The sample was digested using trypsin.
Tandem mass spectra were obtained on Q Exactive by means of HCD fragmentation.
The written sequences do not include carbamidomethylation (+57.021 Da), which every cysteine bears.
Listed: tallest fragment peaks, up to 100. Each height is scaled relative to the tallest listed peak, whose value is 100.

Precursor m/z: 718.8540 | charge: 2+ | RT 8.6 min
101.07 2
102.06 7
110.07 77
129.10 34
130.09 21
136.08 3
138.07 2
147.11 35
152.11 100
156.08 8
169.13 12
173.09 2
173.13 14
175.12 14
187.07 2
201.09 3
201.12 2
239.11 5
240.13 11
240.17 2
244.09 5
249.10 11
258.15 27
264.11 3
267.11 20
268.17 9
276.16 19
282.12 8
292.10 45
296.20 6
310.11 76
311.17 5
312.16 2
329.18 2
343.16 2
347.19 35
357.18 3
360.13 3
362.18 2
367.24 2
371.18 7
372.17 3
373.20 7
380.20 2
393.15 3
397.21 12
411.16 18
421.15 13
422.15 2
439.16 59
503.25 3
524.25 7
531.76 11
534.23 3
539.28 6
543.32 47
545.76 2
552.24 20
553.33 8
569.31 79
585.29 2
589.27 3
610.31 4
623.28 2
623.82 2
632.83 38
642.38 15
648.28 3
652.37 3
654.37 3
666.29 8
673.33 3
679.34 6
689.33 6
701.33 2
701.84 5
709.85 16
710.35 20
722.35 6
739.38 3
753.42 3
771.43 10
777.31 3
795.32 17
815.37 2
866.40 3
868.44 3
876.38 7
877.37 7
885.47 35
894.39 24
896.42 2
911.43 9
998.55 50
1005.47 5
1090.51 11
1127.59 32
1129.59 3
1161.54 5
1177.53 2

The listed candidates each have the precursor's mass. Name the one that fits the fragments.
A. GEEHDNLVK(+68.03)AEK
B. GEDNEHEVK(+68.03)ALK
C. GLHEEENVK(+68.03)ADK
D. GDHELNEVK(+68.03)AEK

GDHELNEVK(+68.03)AEK, option D. In terms of matched b and y ions, the counts are 11 for A, 3 for B, 1 for C and 19 for D.

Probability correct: 0.99
Labelled peaks:
mz,ion
102.06,Imm-E
110.07,Imm-H
129.10,y1-H2O
130.09,y1-NH3
147.11,y1
173.09,int AE-CO
201.09,int AE
239.11,int HE-CO
240.17,int K(+68.03)A-CO
244.09,int NE
249.10,int HE-H2O
258.15,y2-H2O
267.11,int HE
268.17,int K(+68.03)A
276.16,y2
282.12,a3
292.10,b3-H2O
296.20,int VK(+68.03)
310.11,b3
329.18,y3-H2O
343.16,int NEV
347.19,y3
357.18,int ELN
362.18,int HEL-H2O
367.24,int VK(+68.03)A
380.20,int HEL
397.21,int K(+68.03)AE
411.16,a4
421.15,b4-H2O
439.16,b4
524.25,a5
534.23,b5-H2O
539.28,int NEVK(+68.03)
543.32,y4
545.76,b9++
552.24,b5
623.82,y10-H2O++
632.83,y10++
642.38,y5
648.28,b6-H2O
666.29,b6
709.85,parent-H2O++
710.35,parent-NH3++
753.42,y6-H2O
771.43,y6
777.31,b7-H2O
795.32,b7
866.40,a8
868.44,y7-NH3
876.38,b8-H2O
877.37,b8-NH3
885.47,y7
894.39,b8
998.55,y8
1090.51,b9
1127.59,y9
1161.54,b10